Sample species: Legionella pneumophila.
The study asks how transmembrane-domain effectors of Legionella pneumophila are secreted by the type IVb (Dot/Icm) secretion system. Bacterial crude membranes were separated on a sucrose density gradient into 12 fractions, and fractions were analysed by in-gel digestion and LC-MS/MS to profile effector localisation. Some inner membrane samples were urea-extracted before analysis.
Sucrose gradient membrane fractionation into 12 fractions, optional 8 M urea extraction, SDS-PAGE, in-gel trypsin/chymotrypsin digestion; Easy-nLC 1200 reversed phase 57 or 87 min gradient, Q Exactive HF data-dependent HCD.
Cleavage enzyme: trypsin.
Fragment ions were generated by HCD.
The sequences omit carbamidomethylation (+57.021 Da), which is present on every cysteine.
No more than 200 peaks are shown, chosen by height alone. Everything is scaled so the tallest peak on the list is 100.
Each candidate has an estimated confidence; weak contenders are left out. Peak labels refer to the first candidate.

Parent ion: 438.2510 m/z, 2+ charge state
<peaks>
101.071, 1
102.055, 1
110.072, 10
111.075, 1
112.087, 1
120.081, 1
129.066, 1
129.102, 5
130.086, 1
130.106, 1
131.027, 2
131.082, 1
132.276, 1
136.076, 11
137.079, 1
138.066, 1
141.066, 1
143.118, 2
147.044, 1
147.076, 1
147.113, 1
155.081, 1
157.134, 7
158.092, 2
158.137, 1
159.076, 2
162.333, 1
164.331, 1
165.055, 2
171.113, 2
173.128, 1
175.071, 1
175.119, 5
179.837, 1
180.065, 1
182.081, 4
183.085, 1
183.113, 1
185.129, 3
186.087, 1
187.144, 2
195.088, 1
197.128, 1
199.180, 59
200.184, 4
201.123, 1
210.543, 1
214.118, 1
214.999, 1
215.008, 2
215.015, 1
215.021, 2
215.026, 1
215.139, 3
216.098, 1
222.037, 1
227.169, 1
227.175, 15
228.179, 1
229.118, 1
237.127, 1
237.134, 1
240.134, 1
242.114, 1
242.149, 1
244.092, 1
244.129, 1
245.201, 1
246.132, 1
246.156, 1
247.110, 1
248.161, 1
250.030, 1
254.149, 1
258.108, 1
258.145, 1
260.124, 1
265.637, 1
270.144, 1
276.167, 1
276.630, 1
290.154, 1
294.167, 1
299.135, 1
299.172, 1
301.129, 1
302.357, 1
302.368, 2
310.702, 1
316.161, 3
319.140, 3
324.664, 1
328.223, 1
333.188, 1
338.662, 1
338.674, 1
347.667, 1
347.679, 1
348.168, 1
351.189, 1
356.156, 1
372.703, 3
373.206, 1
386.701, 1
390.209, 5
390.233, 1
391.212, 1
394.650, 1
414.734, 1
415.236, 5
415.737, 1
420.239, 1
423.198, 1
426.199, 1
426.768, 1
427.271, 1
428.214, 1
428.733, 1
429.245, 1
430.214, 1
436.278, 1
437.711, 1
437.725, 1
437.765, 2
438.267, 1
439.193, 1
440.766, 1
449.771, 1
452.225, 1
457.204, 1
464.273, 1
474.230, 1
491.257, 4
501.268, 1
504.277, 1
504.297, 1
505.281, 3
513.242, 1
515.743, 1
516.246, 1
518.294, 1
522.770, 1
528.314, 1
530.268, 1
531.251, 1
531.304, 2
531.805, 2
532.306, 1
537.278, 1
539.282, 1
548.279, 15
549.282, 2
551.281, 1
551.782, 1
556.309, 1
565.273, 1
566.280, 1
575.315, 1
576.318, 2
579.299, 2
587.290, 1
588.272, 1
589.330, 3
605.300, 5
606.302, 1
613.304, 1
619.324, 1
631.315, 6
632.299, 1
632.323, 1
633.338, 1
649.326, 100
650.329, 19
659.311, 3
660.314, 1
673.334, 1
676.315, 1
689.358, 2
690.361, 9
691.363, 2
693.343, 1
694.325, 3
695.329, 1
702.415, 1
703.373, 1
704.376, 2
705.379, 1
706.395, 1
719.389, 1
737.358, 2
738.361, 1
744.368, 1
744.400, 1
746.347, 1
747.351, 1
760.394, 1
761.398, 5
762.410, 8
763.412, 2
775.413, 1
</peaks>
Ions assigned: 175.119 y1 +R, 276.167 y2 +T, 333.188 y3 +G, 390.209 y4 +G, 491.257 y5 +T, 246.132 y5^2+, 548.279 y6 +G, 649.326 y7 +T, 762.410 y8 +I, 227.175 b2 +II, 328.223 b3 +T, 158.092 y1-NH3, 316.161 y3-NH3, 474.230 y5-NH3, 237.127 y5-H2O^2+, 530.268 y6-H2O, 531.251 y6-NH3, 265.637 y6-H2O^2+, 631.315 y7-H2O, 632.299 y7-NH3, 744.400 y8-H2O, 372.703 y8-H2O^2+, 199.180 a2, 429.245 p-H2O^2+, 131.082 internal-TG-CO, 141.066 internal-TG-H2O, 159.076 internal-TG, 187.144 internal-IT-CO, 197.128 internal-IT-H2O, 215.139 internal-IT, 216.098 internal-GTG, 242.114 internal-TGT-H2O, 260.124 internal-TGT, 373.206 internal-ITGT, 112.087 R-NH3 immonium, 200.184 a2 iso1, 228.179 b2 iso1, 391.212 y4 iso1, 549.282 y6 iso1, 632.323 y7-H2O iso1, 650.329 y7 iso1, 763.412 y8 iso1
Proposed peptides:
  IITGTGGTR (prob. 0.99)
Modifications: none
Theoretical neutral mass: 874.4872 Da
Matched intensity: 60%
Backbone bonds with an ion: 8 of 8
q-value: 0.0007
Peptide ends: one end was not made by the enzyme
Order not shown by the fragments: none